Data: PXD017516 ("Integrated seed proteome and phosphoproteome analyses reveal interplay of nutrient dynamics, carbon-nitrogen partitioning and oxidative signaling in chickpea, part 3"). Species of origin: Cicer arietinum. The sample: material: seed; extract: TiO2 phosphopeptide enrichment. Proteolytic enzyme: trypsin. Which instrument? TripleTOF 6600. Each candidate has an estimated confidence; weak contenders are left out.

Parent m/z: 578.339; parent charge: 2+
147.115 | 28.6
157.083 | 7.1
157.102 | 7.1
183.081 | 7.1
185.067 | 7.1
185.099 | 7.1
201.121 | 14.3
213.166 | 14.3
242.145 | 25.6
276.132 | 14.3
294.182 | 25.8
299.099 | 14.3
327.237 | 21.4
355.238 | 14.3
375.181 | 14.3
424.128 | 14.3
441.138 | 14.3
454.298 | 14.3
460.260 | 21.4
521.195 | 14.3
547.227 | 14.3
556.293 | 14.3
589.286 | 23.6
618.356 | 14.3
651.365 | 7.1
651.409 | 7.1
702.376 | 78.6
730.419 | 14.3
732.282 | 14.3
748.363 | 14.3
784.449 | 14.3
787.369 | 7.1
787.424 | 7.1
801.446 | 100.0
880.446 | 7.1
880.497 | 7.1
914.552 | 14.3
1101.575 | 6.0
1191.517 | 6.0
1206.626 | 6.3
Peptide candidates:
  GALIVLEGLDR: fairly high
Mods: none; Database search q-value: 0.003; Taxon: Cicer arietinum; Measured neutral mass: 1154.663 Da
Peak annotations: a4 (327.24), b4 (355.24), b5 (454.30), y4 (460.26), y5 (589.29), y6 (702.38), y7 (801.45)